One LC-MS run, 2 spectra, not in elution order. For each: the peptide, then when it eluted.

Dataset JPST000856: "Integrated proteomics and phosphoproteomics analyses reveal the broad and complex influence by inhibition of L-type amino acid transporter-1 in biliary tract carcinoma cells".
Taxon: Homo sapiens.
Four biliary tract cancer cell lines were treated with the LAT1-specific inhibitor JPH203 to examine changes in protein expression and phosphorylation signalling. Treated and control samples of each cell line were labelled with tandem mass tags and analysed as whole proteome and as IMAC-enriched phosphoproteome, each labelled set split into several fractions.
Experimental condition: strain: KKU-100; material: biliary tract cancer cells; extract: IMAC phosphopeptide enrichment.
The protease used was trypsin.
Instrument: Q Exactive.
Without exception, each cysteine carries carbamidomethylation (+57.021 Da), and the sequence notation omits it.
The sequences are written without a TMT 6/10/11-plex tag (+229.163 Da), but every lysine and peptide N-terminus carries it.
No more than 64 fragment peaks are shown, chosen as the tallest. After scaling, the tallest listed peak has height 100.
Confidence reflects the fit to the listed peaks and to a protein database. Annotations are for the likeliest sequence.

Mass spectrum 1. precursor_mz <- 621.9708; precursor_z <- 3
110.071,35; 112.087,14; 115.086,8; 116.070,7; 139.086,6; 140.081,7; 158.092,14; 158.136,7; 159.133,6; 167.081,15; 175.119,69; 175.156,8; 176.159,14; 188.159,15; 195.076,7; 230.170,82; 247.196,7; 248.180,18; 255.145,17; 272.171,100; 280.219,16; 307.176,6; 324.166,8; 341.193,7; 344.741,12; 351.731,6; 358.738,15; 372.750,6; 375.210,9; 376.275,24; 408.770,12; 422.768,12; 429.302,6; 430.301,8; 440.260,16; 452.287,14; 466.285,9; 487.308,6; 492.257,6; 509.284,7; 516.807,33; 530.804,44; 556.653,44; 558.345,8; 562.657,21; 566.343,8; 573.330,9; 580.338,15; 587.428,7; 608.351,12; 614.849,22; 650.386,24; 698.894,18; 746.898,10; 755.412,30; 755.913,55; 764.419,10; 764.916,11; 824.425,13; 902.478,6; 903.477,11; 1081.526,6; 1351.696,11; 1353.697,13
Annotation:
- y1 +R, 175.119
- y2 +P, 272.171
- b1 +K, 587.428
- b2++ +E, 358.738
- b3++ +Q, 422.768
- b4++ +S, 466.285
- b5++ +E, 530.804
- b6++ +V, 580.338
- y1-NH3, 158.092
- y2-NH3, 255.145
- y3-H3PO4, 341.193
- y4-H3PO4, 440.260
- b7-H3PO4++, 614.849
- imm R-NH3, 112.087
- whole tag, 230.170
Best match: KEQSEVS[+79.9663]VS[+79.9663]PR (confidence 99%)
Recorded at 43.6 min

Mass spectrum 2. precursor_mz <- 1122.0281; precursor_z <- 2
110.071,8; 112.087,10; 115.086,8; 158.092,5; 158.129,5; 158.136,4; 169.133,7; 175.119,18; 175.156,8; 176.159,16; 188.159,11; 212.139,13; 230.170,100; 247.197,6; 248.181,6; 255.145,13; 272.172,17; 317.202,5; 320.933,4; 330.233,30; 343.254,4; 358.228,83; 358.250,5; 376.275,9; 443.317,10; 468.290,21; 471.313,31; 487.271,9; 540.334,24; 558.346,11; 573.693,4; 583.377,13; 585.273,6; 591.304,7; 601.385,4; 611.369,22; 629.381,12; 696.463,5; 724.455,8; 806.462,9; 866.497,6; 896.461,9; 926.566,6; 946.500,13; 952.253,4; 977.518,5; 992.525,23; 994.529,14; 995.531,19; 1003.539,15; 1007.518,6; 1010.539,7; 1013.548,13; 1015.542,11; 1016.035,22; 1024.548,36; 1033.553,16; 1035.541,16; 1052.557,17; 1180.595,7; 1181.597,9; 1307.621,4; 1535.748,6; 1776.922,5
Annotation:
- y1 +R, 175.119
- y2 +P, 272.172
- y4 +PV, 468.290
- y8, 866.497
- y9 +E, 995.531
- y10 +G, 1052.557
- b1 +Q, 358.228
- b2 +L, 471.313
- b3 +S, 558.346
- b4 +A, 629.381
- y1-NH3, 158.092
- y2-NH3, 255.145
- y9-H2O, 977.518
- y10-NH3, 1035.541
- b3-H2O, 540.334
- b4-H2O, 611.369
- b5-H2O, 724.455
- a1, 330.233
- a2, 443.317
- a4, 601.385
- imm R-NH3, 112.087
- whole tag, 230.170
Best match: QLSALS[+79.9663]S[+79.9663]DGEGQGRPVPR (confidence 95%)
Recorded at 55.5 min